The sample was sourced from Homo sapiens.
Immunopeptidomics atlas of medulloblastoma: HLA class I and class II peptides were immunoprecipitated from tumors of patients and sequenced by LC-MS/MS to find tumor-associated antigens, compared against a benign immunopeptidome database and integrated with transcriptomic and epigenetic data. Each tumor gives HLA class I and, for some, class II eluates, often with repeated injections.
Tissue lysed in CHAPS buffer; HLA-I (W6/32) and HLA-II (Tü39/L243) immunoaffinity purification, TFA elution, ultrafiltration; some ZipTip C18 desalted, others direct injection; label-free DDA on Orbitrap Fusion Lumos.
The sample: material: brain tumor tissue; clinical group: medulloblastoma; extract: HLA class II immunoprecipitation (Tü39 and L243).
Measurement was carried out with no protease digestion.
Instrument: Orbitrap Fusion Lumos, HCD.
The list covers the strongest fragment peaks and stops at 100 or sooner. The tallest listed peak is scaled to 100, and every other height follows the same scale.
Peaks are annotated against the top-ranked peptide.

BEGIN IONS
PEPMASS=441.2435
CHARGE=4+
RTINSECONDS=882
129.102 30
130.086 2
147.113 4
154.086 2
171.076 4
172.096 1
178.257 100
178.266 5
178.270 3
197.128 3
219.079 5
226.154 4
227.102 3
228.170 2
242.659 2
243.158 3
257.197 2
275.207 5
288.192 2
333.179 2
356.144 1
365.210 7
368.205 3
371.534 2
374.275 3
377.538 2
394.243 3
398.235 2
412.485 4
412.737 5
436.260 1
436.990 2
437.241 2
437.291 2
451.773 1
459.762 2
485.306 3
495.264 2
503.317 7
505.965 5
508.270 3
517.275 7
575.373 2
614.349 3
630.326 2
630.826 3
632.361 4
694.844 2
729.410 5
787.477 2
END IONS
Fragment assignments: 147.113 (y1 +K), 275.207 (y2 +K), 374.275 (y3 +V), 503.317 (y4 +E), 632.361 (y5 +E), 729.410 (y6 +P), 365.210 (y6²⁺), 505.965 (y13³⁺), 412.485 (y14⁴⁺ +M), 517.275 (b9²⁺), 377.538 (b10³⁺ +P), 630.326 (b11²⁺ +E), 694.844 (b12²⁺ +E), 129.102 (y1-H2O), 130.086 (y1-NH3), 257.197 (y2-H2O), 485.306 (y4-H2O), 243.158 (y4-H2O²⁺), 614.349 (y5-H2O), 508.270 (b9-H2O²⁺), 219.079 (a2), 436.990 (prec-NH3⁴⁺), 356.144 (int(PEE)), 412.737 (y14⁴⁺ M+1), 437.241 (prec-NH3⁴⁺ M+1), 630.826 (b11²⁺ M+1)
Peptide matches:
  DMKVRKSSTPEEVKK: 99%
Precursor error: -0.3 ppm
Explained intensity: 44%
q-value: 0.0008
From protein: Cofilin-1 (CFL1, P23528)
Location: 17-31
Neutral mass: 1760.945 Da